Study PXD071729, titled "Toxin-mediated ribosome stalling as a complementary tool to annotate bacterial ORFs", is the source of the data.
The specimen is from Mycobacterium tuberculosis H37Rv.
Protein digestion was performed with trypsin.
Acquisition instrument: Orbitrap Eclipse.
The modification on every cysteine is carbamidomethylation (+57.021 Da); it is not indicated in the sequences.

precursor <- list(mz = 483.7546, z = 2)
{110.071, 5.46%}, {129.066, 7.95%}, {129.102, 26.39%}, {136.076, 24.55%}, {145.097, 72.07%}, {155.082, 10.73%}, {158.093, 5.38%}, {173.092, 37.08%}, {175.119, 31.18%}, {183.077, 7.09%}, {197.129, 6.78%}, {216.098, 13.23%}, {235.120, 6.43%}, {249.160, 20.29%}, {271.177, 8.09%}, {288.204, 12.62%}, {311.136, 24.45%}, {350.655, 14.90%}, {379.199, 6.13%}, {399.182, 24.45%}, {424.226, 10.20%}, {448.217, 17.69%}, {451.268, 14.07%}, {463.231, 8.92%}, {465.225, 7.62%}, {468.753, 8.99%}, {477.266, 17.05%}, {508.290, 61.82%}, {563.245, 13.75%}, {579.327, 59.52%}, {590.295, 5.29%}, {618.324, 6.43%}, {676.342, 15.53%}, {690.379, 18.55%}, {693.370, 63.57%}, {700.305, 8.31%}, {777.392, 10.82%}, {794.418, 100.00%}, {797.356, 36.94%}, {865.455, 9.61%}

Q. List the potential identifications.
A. TATNAGYLR, near certain

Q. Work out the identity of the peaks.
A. 129.066 [internal AG], 136.076 [immonium Y], 145.097 [a2], 155.082 [b2-H2O], 158.093 [y1-NH3], 173.092 [b2], 175.119 [y1], 216.098 [internal TN], 271.177 [y2-NH3], 288.204 [y2], 424.226 [y8-H2O 2+], 451.268 [y3], 508.290 [y4], 579.327 [y5], 676.342 [y6-NH3], 693.370 [y6], 777.392 [y7-NH3], 794.418 [y7], 865.455 [y8]

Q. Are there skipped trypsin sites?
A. Count: 0.

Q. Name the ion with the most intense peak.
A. The signal at m/z 794.418 corresponds to y7, namely the last 7 residues (TNAGYLR), charge 1+.

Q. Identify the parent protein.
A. Flavin-dependent thymidylate synthase (thyX, P9WG57), residues 54 to 62.